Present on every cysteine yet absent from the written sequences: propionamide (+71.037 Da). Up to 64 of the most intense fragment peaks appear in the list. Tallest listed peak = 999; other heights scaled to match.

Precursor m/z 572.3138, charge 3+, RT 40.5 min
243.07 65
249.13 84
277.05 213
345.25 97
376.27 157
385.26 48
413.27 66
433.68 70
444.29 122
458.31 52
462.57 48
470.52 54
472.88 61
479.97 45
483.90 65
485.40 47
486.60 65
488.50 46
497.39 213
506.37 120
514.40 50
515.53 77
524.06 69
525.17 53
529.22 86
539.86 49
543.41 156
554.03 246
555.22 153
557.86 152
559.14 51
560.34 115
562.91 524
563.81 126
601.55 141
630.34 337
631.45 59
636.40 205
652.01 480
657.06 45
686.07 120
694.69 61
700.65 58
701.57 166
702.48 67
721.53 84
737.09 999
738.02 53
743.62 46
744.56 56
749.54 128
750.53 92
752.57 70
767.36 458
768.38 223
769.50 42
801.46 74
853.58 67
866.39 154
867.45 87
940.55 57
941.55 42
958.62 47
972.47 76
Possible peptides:
* IEAVTSGKDALGEVAVR: 0.99
Modified residues: none; Chemical formula: C73H127N21O26; Theoretical neutral mass: 1713.9261 Da; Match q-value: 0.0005; Neutral mass: 1713.920 Da; Order taken from the database: K8-A10, G12-E13, V16-R17
Assignments:
243.07 65 b(2)
249.13 84 unknown
277.05 213 unknown
345.25 97 y(3)
376.27 157 unknown
385.26 48 unknown
413.27 66 b(4)
433.68 70 unknown
444.29 122 y(4)
458.31 52 unknown
462.57 48 unknown
470.52 54 unknown
472.88 61 unknown
479.97 45 unknown
483.90 65 unknown
485.40 47 unknown
486.60 65 unknown
488.50 46 unknown
497.39 213 unknown
506.37 120 unknown
514.40 50 b(5)
515.53 77 unknown
524.06 69 unknown
525.17 53 unknown
529.22 86 y(10) 2+
539.86 49 unknown
543.41 156 b(11) 2+
554.03 246 unknown
555.22 153 unknown
557.86 152 y(11) 2+
559.14 51 unknown
560.34 115 unknown
562.91 524 b(12)-H2O 2+
563.81 126 unknown
601.55 141 y(12) 2+
630.34 337 y(6)
631.45 59 y(6) iso1
636.40 205 b(13) 2+
652.01 480 y(13) 2+
657.06 45 unknown
686.07 120 b(14) 2+
694.69 61 unknown
700.65 58 unknown
701.57 166 y(14) 2+
702.48 67 unknown
721.53 84 b(15) 2+
737.09 999 y(15) 2+
738.02 53 unknown
743.62 46 y(7)
744.56 56 unknown
749.54 128 unknown
750.53 92 unknown
752.57 70 unknown
767.36 458 unknown
768.38 223 unknown
769.50 42 unknown
801.46 74 y(16) 2+
853.58 67 unknown
866.39 154 unknown
867.45 87 unknown
940.55 57 unknown
941.55 42 unknown
958.62 47 unknown
972.47 76 b(10)

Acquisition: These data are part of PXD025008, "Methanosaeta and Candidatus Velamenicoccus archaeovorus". Enzyme: trypsin. Peptides were fragmented with CID and the spectra were recorded on LTQ Orbitrap Velos. Low-resolution MS/MS; allow 0.5 m/z on fragment masses.